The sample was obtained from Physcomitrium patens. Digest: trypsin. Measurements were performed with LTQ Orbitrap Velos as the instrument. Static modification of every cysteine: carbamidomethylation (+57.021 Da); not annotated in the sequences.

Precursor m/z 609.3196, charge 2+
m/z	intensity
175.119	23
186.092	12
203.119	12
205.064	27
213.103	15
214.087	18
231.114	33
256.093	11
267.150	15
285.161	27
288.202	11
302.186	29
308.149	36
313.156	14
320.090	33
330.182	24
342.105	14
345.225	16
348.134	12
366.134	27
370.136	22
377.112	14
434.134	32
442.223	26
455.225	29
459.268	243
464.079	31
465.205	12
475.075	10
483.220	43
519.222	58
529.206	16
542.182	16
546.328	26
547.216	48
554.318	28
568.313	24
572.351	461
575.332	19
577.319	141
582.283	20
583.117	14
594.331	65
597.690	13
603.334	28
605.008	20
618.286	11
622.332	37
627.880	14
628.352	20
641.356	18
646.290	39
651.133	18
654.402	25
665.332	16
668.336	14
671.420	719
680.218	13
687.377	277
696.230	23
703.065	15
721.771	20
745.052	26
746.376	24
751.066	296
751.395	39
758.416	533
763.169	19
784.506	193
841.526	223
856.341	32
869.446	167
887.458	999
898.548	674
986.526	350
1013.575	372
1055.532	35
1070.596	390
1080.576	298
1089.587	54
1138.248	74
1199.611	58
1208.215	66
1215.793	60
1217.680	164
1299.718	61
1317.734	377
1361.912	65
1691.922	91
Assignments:
175.119 y1
205.064 b2
256.093 b3-64
288.202 y2
320.090 b3
370.136 b5-64
377.112 b4
434.134 b5
459.268 y4
483.220 b6-64
519.222 a6
529.206 b6-18
547.216 b6
572.351 y5
577.319 p-64^2
646.290 b7
671.420 y6
784.506 y7
841.526 y8
898.548 y9
1013.575 y10
1070.596 y11
Peptide candidates:
  M(+15.99)GDGGIVIGNLR (confidence 99%)
Mods: oxidation on M1
Mass error: +1.0 ppm
Cleavages seen: 10 of 11
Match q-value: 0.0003
Observed mass: 1216.625 Da
Stretches of unproven order: G9-N10